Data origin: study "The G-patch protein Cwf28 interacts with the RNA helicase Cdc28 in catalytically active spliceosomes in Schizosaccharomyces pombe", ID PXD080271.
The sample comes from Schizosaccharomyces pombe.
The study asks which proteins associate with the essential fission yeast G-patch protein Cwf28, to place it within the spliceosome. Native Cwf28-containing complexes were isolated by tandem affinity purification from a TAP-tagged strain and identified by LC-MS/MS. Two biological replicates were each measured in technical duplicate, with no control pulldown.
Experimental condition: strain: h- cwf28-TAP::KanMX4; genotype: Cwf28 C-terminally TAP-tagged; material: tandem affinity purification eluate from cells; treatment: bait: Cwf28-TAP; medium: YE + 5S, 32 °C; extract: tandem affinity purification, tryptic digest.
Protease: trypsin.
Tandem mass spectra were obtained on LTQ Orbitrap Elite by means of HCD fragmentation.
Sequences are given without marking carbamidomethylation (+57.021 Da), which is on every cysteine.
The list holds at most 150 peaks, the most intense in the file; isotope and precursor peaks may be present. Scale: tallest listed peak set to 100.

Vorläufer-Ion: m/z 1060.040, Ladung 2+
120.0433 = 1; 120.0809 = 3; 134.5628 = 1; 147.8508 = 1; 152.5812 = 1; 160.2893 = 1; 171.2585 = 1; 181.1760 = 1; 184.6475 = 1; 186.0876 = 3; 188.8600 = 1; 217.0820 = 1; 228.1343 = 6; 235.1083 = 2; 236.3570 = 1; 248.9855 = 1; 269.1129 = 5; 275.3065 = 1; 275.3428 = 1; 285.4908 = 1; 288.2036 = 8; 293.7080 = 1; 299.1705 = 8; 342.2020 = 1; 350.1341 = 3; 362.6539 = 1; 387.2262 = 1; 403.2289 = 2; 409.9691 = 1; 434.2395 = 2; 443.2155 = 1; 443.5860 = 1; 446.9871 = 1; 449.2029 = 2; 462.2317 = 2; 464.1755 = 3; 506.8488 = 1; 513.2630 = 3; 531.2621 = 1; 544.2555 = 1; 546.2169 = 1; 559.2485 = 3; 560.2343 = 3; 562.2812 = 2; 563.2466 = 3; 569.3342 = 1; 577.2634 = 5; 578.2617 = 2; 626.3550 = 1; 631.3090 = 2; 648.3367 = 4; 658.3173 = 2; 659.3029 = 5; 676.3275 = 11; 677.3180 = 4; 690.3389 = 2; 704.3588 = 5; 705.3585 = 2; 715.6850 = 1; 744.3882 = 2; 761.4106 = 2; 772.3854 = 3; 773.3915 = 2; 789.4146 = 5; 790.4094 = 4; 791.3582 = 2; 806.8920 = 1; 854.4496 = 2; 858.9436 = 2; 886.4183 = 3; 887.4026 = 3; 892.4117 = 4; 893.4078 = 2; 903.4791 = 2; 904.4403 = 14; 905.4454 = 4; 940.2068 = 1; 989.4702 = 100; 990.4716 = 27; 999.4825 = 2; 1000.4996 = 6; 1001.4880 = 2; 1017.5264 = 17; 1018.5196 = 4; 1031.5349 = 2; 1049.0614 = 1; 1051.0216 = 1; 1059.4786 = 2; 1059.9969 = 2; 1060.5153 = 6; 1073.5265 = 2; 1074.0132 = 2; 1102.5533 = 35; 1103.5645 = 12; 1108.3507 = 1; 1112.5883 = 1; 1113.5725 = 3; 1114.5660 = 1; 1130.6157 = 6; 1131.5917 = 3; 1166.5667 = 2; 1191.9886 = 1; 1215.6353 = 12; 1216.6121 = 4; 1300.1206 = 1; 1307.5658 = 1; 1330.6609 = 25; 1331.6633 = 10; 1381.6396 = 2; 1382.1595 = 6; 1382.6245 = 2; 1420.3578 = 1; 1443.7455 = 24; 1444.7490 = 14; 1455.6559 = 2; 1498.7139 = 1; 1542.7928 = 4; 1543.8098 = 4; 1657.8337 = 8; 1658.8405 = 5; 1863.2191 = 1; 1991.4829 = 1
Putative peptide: LNAYDVLDILPGMSVDDIR
Probability correct: 0.99
Mods: none
Molecular formula: C93H151N23O31S
Calculated monoisotopic mass: 2118.0667 Da
Matched intensity: 77%
Cleavages seen: 13 of 18
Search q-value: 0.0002
Protein: J domain-containing protein spf31 (spf31, O74746)
Location: 30-48
Species: Schizosaccharomyces pombe
Ion assignments:
| m/z | ion |
|---|---|
| 186.0876 | internal NA |
| 228.1343 | b2 |
| 235.1083 | internal AY |
| 288.2036 | y2 |
| 299.1705 | b3 |
| 342.2020 | internal LDI |
| 350.1341 | internal AYD |
| 403.2289 | y3 |
| 434.2395 | a4 |
| 443.2155 | internal DVLD |
| 449.2029 | internal AYDV |
| 462.2317 | b4 |
| 464.1755 | internal NAYD |
| 559.2485 | b5-H2O |
| 560.2343 | b5-NH3 |
| 577.2634 | b5 |
| 578.2617 | b5 13C |
| 648.3367 | a6 |
| 658.3173 | b6-H2O |
| 659.3029 | b6-NH3 |
| 676.3275 | b6 |
| 704.3588 | y6 |
| 705.3585 | y6 13C |
| 772.3854 | b7-NH3 |
| 773.3915 | b7-NH3 13C |
| 789.4146 | b7 |
| 886.4183 | b8-H2O |
| 887.4026 | b8-NH3 |
| 892.4117 | y8 |
| 893.4078 | y8 13C |
| 904.4403 | b8 |
| 905.4454 | b8 13C |
| 989.4702 | y9 |
| 990.4716 | y9 13C |
| 1000.4996 | b9-NH3 |
| 1017.5264 | b9 |
| 1051.0216 | precursor-H2O++ |
| 1102.5533 | y10 |
| 1103.5645 | y10 13C |
| 1112.5883 | b10-H2O |
| 1113.5725 | b10-NH3 |
| 1114.5660 | b10-NH3 13C |
| 1130.6157 | b10 |
| 1215.6353 | y11 |
| 1330.6609 | y12 |
| 1331.6633 | y12 13C |
| 1443.7455 | y13 |
| 1444.7490 | y13 13C |
| 1542.7928 | y14 |
| 1657.8337 | y15 |
| 1658.8405 | y15 13C |